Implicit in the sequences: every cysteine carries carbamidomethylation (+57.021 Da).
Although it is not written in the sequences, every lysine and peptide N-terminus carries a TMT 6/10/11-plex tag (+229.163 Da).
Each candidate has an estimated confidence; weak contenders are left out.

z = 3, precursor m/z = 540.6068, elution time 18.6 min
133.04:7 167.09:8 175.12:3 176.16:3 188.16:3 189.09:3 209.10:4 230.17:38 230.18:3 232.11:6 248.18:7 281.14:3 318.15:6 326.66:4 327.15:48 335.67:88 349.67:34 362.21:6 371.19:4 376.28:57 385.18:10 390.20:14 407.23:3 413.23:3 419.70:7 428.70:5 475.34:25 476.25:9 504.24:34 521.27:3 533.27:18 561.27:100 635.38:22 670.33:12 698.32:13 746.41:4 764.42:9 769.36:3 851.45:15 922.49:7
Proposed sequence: CNGHASECVK, near certain, 99%
Chemical formula: C60[13C]8H112N18[15N]2O21S2 | Monoisotopic mass: 1618.7961 Da | Share of listed intensity explained: 70% | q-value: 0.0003 | Protein match: Laminin subunit gamma-1 (Lamc1, P02468) | Precursor neutral mass: 1618.799 Da | Residues whose order the peaks leave open: none
Peak identities:
133.04 7 imm(C(cam))
167.09 8 unknown
175.12 3 unknown
176.16 3 unknown
188.16 3 unknown
189.09 3 unknown
209.10 4 internal HA
230.17 38 intact tag
230.18 3 unknown
232.11 6 unknown
248.18 7 unknown
281.14 3 unknown
318.15 6 unknown
326.66 4 unknown
327.15 48 unknown
335.67 88 unknown
349.67 34 b4^2
362.21 6 a1
371.19 4 unknown
376.28 57 y1
385.18 10 b5^2
390.20 14 b1
407.23 3 unknown
413.23 3 unknown
419.70 7 b6-H2O^2
428.70 5 b6^2
475.34 25 y2
476.25 9 a2
504.24 34 b2
521.27 3 y7-H2O^2
533.27 18 a3
561.27 100 b3
635.38 22 y3
670.33 12 a4
698.32 13 b4
746.41 4 y4-H2O
764.42 9 y4
769.36 3 b5
851.45 15 y5
922.49 7 y6

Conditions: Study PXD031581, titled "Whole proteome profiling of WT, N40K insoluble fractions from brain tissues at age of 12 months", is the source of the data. Sample origin: Mus musculus. Conditions of this sample: run type: fraction series; material: hippocampus; time: 12 months of age; extract: RIPA-insoluble fraction (8 M urea, 2% SDS); tmt mix: wild type and N40K transgenic; fraction: 32. Digested with trypsin. The peptide ions were fragmented by HCD; the mass spectrometer was Q Exactive HF.